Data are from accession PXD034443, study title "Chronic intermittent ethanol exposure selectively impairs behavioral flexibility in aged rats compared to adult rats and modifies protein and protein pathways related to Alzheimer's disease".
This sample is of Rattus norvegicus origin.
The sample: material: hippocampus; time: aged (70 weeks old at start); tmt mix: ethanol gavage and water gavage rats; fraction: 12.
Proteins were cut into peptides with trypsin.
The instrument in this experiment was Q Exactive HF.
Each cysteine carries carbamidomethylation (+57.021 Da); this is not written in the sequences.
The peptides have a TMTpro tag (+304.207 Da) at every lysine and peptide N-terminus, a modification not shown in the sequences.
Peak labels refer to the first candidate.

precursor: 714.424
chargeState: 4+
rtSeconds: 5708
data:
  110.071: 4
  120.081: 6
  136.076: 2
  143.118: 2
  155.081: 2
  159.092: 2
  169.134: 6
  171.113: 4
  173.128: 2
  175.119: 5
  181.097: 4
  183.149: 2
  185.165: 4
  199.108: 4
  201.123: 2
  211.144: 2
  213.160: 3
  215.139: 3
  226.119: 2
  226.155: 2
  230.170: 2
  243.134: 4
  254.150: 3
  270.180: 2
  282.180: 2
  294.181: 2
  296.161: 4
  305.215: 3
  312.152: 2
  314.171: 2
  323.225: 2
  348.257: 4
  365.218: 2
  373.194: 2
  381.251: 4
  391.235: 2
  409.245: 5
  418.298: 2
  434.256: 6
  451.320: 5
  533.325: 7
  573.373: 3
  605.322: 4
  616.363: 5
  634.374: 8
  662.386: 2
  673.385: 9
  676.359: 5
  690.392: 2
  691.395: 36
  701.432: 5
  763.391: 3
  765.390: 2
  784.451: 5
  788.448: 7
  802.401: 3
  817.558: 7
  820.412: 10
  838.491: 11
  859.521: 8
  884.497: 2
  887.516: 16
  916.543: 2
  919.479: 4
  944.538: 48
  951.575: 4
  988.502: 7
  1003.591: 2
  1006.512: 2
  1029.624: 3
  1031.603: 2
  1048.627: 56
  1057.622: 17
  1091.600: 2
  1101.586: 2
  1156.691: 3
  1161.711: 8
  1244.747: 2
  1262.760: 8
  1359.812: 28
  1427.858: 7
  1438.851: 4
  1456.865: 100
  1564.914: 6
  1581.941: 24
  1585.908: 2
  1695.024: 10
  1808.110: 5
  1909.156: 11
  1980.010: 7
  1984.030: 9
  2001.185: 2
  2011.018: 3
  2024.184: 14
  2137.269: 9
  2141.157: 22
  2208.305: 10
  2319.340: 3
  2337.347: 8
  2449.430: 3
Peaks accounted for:
mz,ion
175.119,y1
573.373,y5
701.432,y6
838.491,y7
951.575,y8
1048.627,y9
1161.711,y10
1262.760,y11
1359.812,y12
1456.865,y13
1585.908,y14
434.256,b1
533.325,b2
634.374,b3
691.395,b4
788.448,b5
887.516,b6
944.538,b7
1057.622,b8
1156.691,b9
1031.603,y9-NH3
1244.747,y11-H2O
1438.851,y13-H2O
784.451,y14-H2O 2+
616.363,b3-H2O
673.385,b4-H2O
859.521,a6
916.543,a7
1029.624,a8
143.118,GL-CO internal
155.081,GP internal
171.113,GL internal
173.128,VT-CO internal
181.097,PT-H2O internal
183.149,LP-CO internal
185.165,LV-CO internal
199.108,PT internal
201.123,VT internal
211.144,LP internal
213.160,LV internal
215.139,TL internal
243.134,LE internal
254.150,GPV internal
270.180,VGL internal
296.161,PPT internal
409.245,PPTL internal
110.071,immonium H
305.215,intact tag
Peptide call: EVTGPVGLVLEPPTLPLHQALTLR
Estimated confidence: high
Modifications: only the fixed ones | Chemical formula: C125[13C]7H221N31[15N]2O36 | Theoretical neutral mass: 2853.6653 Da | Protein: Phosphatidylinositol 3-kinase regulatory subunit beta (Pik3r2, Q63788) | Protein positions: 200-223 | Measured neutral mass: 2853.667 Da | Order taken from the database: A20-L23